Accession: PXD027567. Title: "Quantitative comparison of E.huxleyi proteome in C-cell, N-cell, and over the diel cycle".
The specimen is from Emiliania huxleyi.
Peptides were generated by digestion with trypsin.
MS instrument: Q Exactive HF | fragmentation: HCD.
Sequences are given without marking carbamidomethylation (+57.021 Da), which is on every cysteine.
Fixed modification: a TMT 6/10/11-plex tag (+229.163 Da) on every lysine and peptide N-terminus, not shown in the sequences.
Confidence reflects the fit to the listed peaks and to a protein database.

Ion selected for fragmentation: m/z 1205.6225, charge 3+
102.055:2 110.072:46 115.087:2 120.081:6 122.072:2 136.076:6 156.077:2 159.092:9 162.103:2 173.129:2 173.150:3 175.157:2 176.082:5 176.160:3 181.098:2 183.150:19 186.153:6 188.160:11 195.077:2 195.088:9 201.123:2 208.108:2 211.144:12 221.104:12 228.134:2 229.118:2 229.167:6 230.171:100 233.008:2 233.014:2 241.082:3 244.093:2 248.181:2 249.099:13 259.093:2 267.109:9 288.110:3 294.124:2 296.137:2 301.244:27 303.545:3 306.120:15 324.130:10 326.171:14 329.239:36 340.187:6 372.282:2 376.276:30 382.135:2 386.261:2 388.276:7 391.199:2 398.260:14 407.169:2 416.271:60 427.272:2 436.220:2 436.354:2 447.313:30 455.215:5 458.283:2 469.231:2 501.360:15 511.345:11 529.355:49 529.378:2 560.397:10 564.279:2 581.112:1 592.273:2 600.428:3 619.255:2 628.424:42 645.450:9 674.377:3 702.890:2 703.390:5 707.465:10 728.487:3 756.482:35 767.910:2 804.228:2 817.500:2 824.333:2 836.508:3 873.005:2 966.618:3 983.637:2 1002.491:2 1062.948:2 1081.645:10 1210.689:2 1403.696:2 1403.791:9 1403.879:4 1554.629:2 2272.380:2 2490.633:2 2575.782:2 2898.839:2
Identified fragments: 376.28 [y1 +K], 447.31 [y2 +A], 560.40 [y3 +L], 707.47 [y4 +F], 836.51 [y5 +E], 329.24 [b1 +V], 416.27 [b2 +S], 529.36 [b3 +I], 628.42 [b4 +V], 756.48 [b5 +Q], 966.62 [b7 +PL], 1081.65 [b8 +D], 1210.69 [b9 +E], 674.38 [b10^2 +H], 702.89 [b11^2 +G], 398.26 [b2-H2O], 511.35 [b3-H2O], 301.24 [a1], 388.28 [a2], 501.36 [a3], 600.43 [a4], 728.49 [a5], 173.13 [SI-CO internal], 183.15 [PL-CO internal], 195.09 [HG internal], 201.12 [SI internal], 211.14 [PL internal], 228.13 [VQ internal], 229.12 [LD internal], 241.08 [EE-H2O internal], 244.09 [GAD internal], 249.10 [EH-H2O internal], 259.09 [EE internal], 267.11 [EH internal], 306.12 [EHG-H2O internal], 324.13 [EHG internal], 326.17 [PLD internal], 340.19 [PLE internal], 382.14 [DEH internal], 455.22 [PLDE internal], 469.23 [PLEE internal], 592.27 [PLDEH internal], 102.06 [imm E], 110.07 [imm H], 120.08 [imm F], 136.08 [imm Y], 159.09 [imm W], 230.17 [cleaved tag]
Plausible peptides:
- VSIVQPLDEHGEWAGADYNPLEEEFLAK 99%
Precursor mass error: +3.1 ppm | Intensity explained: 82% | Bond coverage: 15 of 27